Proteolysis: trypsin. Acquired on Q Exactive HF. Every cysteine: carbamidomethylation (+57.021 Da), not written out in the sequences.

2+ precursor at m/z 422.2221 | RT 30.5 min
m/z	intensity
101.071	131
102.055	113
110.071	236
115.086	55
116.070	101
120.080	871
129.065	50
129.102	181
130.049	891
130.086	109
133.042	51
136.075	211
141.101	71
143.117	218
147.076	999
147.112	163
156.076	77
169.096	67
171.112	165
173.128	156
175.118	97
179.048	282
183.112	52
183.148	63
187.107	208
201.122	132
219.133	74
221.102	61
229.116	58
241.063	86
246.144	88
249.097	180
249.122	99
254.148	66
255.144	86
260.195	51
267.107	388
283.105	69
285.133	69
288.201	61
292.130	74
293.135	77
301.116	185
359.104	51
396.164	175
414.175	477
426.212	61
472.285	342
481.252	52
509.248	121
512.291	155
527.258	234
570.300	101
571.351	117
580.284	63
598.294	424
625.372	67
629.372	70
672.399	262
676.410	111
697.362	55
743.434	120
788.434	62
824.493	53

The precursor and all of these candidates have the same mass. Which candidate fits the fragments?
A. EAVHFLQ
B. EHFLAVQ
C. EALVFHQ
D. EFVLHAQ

B, which is EHFLAVQ. b and y ion matches: 2 for A, 7 for B, 2 for C and 2 for D.

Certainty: 95%
Interpreted peaks: 147.076 y1 | 246.144 y2 | 267.107 b2 | 414.175 b3 | 527.258 b4 | 598.294 b5 | 697.362 b6 | 129.065 y1-H2O | 130.049 y1-NH3 | 229.116 y2-NH3 | 249.097 b2-H2O | 396.164 b3-H2O | 509.248 b4-H2O | 580.284 b5-H2O | 102.055 a1 | 570.300 a5 | 143.117 int(AV-CO) | 171.112 int(AV) | 285.133 int(HF) | 101.071 Imm-Q | 110.071 Imm-H | 120.080 Imm-F